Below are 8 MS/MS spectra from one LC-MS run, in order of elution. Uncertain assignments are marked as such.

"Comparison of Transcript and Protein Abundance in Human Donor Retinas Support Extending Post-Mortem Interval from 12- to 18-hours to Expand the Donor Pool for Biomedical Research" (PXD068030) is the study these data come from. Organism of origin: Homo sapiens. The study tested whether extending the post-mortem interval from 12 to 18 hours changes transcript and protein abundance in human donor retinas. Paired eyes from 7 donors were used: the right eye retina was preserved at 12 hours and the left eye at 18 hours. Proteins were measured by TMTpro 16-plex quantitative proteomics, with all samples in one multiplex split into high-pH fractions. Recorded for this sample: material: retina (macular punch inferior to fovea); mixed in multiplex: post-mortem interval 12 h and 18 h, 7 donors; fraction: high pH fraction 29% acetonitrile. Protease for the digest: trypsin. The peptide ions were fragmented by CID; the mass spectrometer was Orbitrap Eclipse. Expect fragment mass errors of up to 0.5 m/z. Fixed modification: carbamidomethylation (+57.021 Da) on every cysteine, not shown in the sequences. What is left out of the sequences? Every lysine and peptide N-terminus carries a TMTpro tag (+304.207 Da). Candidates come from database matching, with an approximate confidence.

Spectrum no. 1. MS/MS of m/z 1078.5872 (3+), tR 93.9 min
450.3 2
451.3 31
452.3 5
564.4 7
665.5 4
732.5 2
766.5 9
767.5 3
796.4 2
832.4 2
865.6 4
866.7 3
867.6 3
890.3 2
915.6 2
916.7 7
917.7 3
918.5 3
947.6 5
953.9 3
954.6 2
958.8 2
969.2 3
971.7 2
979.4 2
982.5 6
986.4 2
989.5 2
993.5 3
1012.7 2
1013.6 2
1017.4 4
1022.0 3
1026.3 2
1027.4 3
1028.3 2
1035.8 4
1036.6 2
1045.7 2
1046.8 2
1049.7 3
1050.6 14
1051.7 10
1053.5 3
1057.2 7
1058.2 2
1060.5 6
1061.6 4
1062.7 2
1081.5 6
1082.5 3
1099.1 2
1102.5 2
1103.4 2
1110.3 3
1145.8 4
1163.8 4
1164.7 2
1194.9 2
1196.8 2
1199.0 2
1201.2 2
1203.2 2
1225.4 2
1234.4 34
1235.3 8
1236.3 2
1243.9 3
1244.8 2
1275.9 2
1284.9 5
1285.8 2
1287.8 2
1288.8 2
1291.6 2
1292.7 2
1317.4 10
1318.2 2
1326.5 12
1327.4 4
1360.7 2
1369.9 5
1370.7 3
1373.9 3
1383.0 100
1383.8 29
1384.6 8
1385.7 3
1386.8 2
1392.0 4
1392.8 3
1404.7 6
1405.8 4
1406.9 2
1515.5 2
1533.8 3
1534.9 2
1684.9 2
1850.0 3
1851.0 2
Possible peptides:
1. M(+15.99)CLAADVPLIESGTAGYLGQVTTIK with an M+1 precursor [0.99]
Mods: oxidation on M1 | Protein: SUMO-activating enzyme subunit 2 (UBA2, Q9UBT2) | Residues the ladder does not order: M1-A4, P8-L9, S12-A15, G16-Y17
Fragment annotation: {"451.3": "y1", "564.4": "y2", "665.5": "y3", "766.5": "y4", "865.6": "y5", "993.5": "y6", "1050.6": "y7", "1163.8": "y8", "1383.8": "y10", "971.7": "y16 2+", "796.4": "b4", "867.6": "b5", "982.5": "b6", "1081.5": "b7", "1291.6": "b9", "1404.7": "b10", "1533.8": "b11", "1850.0": "b15", "1234.4": "b21 2+", "1145.8": "y8-H2O", "1326.5": "b23-H2O 2+", "1383.0": "b24-H2O 2+ or y24-NH3 2+", "767.5": "y4 isotope", "1051.7": "y7 isotope", "1082.5": "b7 isotope", "1164.7": "y8 isotope", "1405.8": "b10 isotope", "1534.9": "b11 isotope", "1851.0": "b15 isotope"}

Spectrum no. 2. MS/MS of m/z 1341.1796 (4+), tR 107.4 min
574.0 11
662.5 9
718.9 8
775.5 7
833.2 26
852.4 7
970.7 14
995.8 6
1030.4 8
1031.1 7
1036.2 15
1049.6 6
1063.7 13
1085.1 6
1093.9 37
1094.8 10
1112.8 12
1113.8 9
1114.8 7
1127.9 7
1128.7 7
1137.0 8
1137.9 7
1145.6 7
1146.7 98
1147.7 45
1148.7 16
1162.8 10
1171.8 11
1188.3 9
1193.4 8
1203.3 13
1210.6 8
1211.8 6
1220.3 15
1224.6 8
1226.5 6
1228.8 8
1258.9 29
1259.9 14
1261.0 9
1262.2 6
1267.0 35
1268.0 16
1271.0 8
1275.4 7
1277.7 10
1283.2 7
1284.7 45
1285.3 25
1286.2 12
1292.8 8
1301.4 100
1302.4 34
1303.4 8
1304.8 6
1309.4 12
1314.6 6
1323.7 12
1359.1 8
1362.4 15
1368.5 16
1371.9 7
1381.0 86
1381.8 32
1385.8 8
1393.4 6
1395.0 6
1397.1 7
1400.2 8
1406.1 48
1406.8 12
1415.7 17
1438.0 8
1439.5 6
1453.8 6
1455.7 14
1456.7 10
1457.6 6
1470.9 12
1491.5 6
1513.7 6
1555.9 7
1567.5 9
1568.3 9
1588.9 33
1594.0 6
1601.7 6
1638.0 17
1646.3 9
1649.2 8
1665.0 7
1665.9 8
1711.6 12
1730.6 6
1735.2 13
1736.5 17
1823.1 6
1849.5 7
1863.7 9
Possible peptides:
1. IEDKNEVLDQFMDSMQLDPETVDNLDAYSHIPPQLMEK with an M+1 precursor [0.65]
2. IEDKNEVLDQFMDSMQLDPETVDN(+0.98)LDAYSHIPPQLMEK [0.20]
3. IEDKNEVLDQFMDSMQ(+0.98)LDPETVDNLDAYSHIPPQLMEK [0.10]
The extra dalton could be deamidation or an isotope peak.
Protein: Tyrosine-protein phosphatase non-receptor type 23 (PTPN23, Q9H3S7)
Fragment annotation, taking the likeliest candidate: {"1049.6": "y6", "1146.7": "y7", "574.0": "y7 2+", "1188.3": "y18 2+", "1301.4": "y20 2+", "1359.1": "y21 2+", "1415.7": "y22 2+", "1646.3": "y26 2+", "1711.6": "y27 2+", "1309.4": "y31 3+", "662.5": "b3", "718.9": "b7 2+", "775.5": "b8 2+", "1665.0": "b9", "833.2": "b9 2+", "970.7": "b11 2+", "1036.2": "b12 2+", "1093.9": "b13 2+", "1267.0": "b16 2+", "1381.0": "b18 2+", "1594.0": "b22 2+", "1406.1": "b31 3+ or y22-H2O 2+", "1147.7": "y7 isotope", "1665.9": "b9 isotope"}

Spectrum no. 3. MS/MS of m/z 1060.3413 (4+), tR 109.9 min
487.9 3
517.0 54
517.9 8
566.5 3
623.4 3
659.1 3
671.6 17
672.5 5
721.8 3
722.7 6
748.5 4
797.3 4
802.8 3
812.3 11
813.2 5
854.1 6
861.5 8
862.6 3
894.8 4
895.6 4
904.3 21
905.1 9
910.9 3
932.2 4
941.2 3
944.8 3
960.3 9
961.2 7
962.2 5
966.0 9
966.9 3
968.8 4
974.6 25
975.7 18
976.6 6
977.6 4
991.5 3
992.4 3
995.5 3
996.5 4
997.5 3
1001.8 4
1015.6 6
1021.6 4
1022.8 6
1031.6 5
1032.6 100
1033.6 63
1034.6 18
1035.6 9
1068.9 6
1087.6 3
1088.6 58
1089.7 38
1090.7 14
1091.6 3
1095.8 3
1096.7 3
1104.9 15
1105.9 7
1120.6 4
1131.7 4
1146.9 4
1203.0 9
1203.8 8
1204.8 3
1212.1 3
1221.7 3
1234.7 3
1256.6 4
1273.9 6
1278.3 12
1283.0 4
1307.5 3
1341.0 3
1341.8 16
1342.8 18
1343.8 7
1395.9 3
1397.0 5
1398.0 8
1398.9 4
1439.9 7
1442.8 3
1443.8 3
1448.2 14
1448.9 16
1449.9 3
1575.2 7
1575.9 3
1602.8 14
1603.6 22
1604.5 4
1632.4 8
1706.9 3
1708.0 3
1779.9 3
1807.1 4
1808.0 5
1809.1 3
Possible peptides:
1. TLDNLINPPLNLQETQVTIEEITPLVPPQSGDK with an M+3 precursor [0.35]
2. TLDNLINPPLN(+0.98)LQETQVTIEEITPLVPPQSGDK with an M+2 precursor [0.30]
3. TLDNLIN(+0.98)PPLNLQETQVTIEEITPLVPPQSGDK with an M+2 precursor [0.15]
4. TLDNLINPPLNLQ(+0.98)ETQVTIEEITPLVPPQSGDK with an M+2 precursor [0.05]
The extra dalton could be deamidation or an isotope peak.
Protein: Ral GTPase-activating protein subunit alpha-1 (RALGAPA1, Q6GYQ0)
Fragment annotation, taking the likeliest candidate: {"623.4": "y3", "1032.6": "y7", "517.0": "y7 2+", "1131.7": "y8", "1341.8": "y10", "671.6": "y10 2+", "1442.8": "y11", "748.5": "b4", "861.5": "b5", "974.6": "b6", "1088.6": "b7", "1395.9": "b10", "812.3": "b12 2+", "1104.9": "b17 2+", "1448.2": "b23 2+", "1602.8": "b26 2+", "1015.6": "y7-NH3", "1203.0": "b19-H2O 2+", "862.6": "b5 isotope", "975.7": "b6 isotope", "1033.6": "y7 isotope", "1089.7": "b7 isotope"}

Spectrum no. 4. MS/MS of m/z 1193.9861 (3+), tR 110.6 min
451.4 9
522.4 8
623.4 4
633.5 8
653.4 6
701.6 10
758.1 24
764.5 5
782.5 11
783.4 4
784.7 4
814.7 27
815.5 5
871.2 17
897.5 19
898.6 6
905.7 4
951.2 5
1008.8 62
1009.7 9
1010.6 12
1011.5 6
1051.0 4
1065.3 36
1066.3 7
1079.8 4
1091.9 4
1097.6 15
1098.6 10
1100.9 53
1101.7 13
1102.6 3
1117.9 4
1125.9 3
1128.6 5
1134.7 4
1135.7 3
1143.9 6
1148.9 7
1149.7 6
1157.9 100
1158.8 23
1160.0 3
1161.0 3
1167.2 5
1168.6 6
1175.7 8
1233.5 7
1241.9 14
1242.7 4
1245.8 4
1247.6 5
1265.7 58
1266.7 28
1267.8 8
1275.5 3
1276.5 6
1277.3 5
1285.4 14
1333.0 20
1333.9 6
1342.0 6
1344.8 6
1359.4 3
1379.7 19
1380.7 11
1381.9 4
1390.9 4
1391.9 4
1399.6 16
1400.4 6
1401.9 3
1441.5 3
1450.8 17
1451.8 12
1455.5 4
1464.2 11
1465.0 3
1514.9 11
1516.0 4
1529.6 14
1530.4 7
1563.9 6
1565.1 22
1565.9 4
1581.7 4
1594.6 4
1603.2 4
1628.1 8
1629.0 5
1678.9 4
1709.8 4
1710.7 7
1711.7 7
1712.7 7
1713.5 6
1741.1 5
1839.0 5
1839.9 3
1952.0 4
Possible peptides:
1. LGRPTLSSEVGIIICDIANPASLDEMAK with an M+1 precursor [0.99]
Mods: only the fixed ones | Protein: Saccharopine dehydrogenase-like oxidoreductase (SCCPDH, Q8NBX0) | Residues the ladder does not order: L1-E9
Fragment annotation: {"451.4": "y1", "522.4": "y2", "653.4": "y3", "782.5": "y4", "897.5": "y5", "1010.6": "y6", "1097.6": "y7", "1168.6": "y8", "1265.7": "y9", "633.5": "y9 2+", "1379.7": "y10", "1450.8": "y11", "1563.9": "y12", "1678.9": "y13", "1839.0": "y14", "1952.0": "y15", "1245.8": "b9", "623.4": "b9 2+", "1344.8": "b10", "1401.9": "b11", "701.6": "b11 2+", "1514.9": "b12", "758.1": "b12 2+", "1628.1": "b13", "814.7": "b13 2+", "1741.1": "b14", "871.2": "b14 2+", "951.2": "b15 2+", "1008.8": "b16 2+", "1065.3": "b17 2+", "1100.9": "b18 2+", "1157.9": "b19 2+", "1241.9": "b21 2+", "1285.4": "b22 2+", "1342.0": "b23 2+", "1399.6": "b24 2+", "1464.2": "b25 2+", "1529.6": "b26 2+", "1565.1": "b27 2+", "764.5": "y4-H2O", "1333.0": "b23-H2O 2+", "783.4": "y4 isotope", "898.6": "y5 isotope", "1011.5": "y6 isotope", "1098.6": "y7 isotope", "1266.7": "y9 isotope", "1380.7": "y10 isotope", "1451.8": "y11 isotope", "1516.0": "b12 isotope", "1629.0": "b13 isotope", "1839.9": "y14 isotope"}

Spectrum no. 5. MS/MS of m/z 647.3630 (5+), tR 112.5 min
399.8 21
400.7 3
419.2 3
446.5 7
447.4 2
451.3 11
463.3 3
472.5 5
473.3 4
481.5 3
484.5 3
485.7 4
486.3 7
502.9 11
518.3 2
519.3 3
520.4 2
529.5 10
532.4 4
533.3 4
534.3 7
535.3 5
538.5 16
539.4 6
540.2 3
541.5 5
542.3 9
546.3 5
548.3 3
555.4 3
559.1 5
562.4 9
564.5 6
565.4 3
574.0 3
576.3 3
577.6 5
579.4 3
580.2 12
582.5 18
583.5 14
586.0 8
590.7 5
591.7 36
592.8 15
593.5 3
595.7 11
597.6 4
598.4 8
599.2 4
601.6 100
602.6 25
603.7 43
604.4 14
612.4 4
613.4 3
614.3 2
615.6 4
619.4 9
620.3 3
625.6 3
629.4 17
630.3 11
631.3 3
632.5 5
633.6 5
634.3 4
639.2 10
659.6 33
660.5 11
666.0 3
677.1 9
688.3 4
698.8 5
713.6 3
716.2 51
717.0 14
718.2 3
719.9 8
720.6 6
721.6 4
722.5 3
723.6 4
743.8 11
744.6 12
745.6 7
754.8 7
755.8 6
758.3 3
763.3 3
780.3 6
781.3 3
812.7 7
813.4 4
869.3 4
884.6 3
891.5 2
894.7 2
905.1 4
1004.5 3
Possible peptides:
1. VTSEVALAEILGADLQM(+15.99)LSGDPHLK with an M+1 precursor [0.99]
Mods: oxidation on M17 | Protein: Retinol-binding protein 3 (RBP3, P10745) | Residues the ladder does not order: V1-A6, L7-A8, A13-D21, P22-L24
Fragment annotation: {"451.3": "y1", "399.8": "y4 2+", "582.5": "y13 3+", "601.6": "y14 3+", "639.2": "y15 3+", "677.1": "y16 3+", "719.9": "y17 3+", "891.5": "b6", "716.2": "b11 2+", "744.6": "b12 2+", "659.6": "y9 2+ or b10 2+"}

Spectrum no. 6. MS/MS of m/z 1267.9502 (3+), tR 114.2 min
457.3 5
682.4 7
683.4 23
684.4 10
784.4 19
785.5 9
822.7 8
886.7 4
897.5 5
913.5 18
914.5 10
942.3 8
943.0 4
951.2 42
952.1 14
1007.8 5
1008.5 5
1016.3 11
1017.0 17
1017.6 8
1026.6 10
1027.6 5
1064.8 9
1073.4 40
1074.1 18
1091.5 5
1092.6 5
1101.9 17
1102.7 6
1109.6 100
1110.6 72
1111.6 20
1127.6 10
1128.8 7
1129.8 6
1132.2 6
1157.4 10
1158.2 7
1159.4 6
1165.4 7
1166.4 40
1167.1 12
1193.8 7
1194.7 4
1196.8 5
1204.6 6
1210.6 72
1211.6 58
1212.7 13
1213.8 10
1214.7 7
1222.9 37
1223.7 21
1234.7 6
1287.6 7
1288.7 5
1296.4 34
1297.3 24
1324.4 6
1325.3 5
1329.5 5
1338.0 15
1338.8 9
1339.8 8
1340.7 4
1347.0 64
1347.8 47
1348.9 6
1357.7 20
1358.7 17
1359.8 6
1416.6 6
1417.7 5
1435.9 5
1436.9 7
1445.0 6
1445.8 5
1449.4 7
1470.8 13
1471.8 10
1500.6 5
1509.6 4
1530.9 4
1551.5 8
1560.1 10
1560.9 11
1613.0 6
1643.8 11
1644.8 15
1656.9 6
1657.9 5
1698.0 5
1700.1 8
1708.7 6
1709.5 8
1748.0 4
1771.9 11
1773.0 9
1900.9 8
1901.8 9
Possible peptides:
1. LTYSQETCEN(+0.98)LQEMLGELFTPVETPEAPNR [0.60]
2. LTYSQETCENLQ(+0.98)EMLGELFTPVETPEAPNR [0.25]
Protein: Syntaxin-binding protein 5 (STXBP5, Q5T5C0)
Fragment annotation, taking the likeliest candidate: {"457.3": "y4", "683.4": "y6", "784.4": "y7", "913.5": "y8", "1109.6": "y10", "1210.6": "y11", "1357.7": "y12", "1470.8": "y13", "1656.9": "y15", "1900.9": "y17", "951.2": "y17 2+", "1193.8": "y21 2+", "1560.9": "y27 2+", "682.4": "b3", "897.5": "b5", "1026.6": "b6", "1127.6": "b7", "1287.6": "b8", "1416.6": "b9", "1644.8": "b11", "1017.0": "b14 2+", "1073.4": "b15 2+", "1101.9": "b16 2+", "1166.4": "b17 2+", "1222.9": "b18 2+", "1296.4": "b19 2+", "1347.0": "b20 2+", "1092.6": "y10-NH3", "1008.5": "b6-H2O", "1064.8": "b15-H2O 2+", "1551.5": "b24-H2O 2+", "1338.0": "y23 2+ or b20-H2O 2+", "684.4": "y6 isotope", "785.5": "y7 isotope", "914.5": "y8 isotope", "1027.6": "b6 isotope", "1110.6": "y10 isotope", "1211.6": "y11 isotope", "1288.7": "b8 isotope", "1358.7": "y12 isotope", "1417.7": "b9 isotope", "1471.8": "y13 isotope", "1657.9": "y15 isotope"}

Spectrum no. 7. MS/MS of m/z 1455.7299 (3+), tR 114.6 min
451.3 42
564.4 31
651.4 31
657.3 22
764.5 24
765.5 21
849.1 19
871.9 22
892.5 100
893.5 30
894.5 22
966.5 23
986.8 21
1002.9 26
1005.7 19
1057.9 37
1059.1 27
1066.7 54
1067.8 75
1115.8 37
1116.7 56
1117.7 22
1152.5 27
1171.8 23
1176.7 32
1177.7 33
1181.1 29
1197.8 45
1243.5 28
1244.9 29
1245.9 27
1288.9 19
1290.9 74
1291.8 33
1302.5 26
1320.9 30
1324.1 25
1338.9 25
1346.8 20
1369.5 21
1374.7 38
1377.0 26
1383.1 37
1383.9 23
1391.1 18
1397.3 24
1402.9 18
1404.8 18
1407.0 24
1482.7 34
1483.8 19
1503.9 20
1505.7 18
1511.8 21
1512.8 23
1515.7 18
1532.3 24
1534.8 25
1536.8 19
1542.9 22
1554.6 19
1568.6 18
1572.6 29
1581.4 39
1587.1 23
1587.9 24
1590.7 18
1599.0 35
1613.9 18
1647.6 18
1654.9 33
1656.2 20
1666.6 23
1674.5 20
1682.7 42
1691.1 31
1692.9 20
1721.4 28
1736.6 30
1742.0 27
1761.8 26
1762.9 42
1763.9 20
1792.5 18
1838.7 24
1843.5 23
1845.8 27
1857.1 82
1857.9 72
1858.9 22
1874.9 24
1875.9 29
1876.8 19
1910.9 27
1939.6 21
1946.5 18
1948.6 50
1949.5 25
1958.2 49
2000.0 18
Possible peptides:
1. AFLQQPDDYESYLEGAVYIDQYCNPLSDISLK with an M+2 precursor [0.95]
Mods: only the fixed ones | Protein: F-box only protein 21 (FBXO21, O94952) | Residues the ladder does not order: A1-Q5, P6-E10, V17-Y18, I19-D20, Y22-C23, P25-L26, S27-I29
Fragment annotation: {"451.3": "y1", "564.4": "y2", "651.4": "y3", "966.5": "y6", "1176.7": "y8", "1290.9": "y9", "1613.9": "y11", "1742.0": "y12", "1116.7": "y16 2+", "1152.5": "y17 2+", "1181.1": "y18 2+", "1736.6": "y27 2+", "892.5": "b5", "1511.8": "b10", "1599.0": "b11", "1761.8": "b12", "1874.9": "b13", "1066.7": "b16 2+", "1197.8": "b18 2+", "1171.8": "y18-H2O 2+", "1057.9": "b16-H2O 2+", "764.5": "y4 or b4", "1383.1": "y21 2+ or b9", "1857.1": "y13 or b29 2+", "893.5": "b5 isotope", "1291.8": "y9 isotope", "1512.8": "b10 isotope", "1875.9": "b13 isotope"}

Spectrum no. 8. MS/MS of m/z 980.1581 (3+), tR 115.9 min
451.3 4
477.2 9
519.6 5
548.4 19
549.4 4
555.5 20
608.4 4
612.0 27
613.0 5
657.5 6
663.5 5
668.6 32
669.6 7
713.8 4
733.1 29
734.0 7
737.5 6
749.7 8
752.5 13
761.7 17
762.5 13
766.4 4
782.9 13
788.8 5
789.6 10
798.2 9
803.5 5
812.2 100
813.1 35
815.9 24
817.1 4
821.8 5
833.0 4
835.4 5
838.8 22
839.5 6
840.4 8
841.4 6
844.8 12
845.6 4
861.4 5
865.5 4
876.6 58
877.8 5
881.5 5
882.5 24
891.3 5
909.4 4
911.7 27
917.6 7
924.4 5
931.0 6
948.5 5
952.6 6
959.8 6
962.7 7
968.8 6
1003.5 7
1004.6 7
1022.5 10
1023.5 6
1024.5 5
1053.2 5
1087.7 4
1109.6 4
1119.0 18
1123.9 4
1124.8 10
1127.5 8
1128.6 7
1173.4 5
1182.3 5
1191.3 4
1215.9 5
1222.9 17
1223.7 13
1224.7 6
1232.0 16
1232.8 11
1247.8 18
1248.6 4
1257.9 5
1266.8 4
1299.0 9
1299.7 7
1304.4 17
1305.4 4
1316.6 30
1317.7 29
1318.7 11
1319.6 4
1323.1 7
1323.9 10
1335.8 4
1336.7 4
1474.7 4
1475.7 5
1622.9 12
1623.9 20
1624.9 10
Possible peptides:
1. M(+15.99)GVEAVMALLEGTPDTPACVVSLSGN [0.80]
2. MGVEAVM(+15.99)ALLEGTPDTPACVVSLSGN [0.10]
The peaks do not settle the modification site.
Protein: ATP-dependent 6-phosphofructokinase, muscle type (PFKM, P08237)
Fragment annotation, taking the likeliest candidate: {"477.2": "y5", "835.4": "y8", "1003.5": "y10", "1316.6": "y13", "1474.7": "y15", "608.4": "b3", "737.5": "b4", "1109.6": "b8", "555.5": "b8 2+", "612.0": "b9 2+", "1335.8": "b10", "668.6": "b10 2+", "733.1": "b11 2+", "761.7": "b12 2+", "1622.9": "b13", "812.2": "b13 2+", "1232.0": "b21 2+", "1222.9": "b21-H2O 2+ or b9", "1317.7": "y13 isotope", "1475.7": "y15 isotope"}